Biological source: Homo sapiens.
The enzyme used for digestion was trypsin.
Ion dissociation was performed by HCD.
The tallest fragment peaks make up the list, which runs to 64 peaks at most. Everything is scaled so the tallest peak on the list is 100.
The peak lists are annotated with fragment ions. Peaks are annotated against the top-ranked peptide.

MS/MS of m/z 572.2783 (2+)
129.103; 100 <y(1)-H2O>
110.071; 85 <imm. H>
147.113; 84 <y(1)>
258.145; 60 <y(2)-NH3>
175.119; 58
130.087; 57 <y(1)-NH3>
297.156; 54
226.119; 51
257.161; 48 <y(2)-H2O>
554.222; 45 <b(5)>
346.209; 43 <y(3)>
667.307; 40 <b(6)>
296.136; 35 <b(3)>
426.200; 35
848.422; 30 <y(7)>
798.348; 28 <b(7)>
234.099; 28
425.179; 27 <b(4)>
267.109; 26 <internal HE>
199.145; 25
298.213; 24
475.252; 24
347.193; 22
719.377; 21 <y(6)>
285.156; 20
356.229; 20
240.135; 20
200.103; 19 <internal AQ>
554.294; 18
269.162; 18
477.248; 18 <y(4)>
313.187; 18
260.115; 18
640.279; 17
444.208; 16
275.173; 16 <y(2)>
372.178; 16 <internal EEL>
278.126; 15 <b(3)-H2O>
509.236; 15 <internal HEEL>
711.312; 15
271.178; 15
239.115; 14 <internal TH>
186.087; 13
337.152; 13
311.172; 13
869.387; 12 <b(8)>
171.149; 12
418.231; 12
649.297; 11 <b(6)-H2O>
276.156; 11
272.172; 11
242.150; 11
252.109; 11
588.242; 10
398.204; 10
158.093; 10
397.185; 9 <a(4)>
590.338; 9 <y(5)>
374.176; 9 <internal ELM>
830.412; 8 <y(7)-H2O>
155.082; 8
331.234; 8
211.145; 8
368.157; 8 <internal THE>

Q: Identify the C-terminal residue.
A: Lysine, symbol K.

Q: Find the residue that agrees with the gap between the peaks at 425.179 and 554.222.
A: Difference 129.043, in line with glutamate (E) (residue mass 129.043).

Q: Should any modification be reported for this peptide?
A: No.

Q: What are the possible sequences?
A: GTHEELMAQK
P(correct): 0.99

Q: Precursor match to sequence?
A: The calculated value is m/z 572.2768, and the resulting error is +2.7 ppm.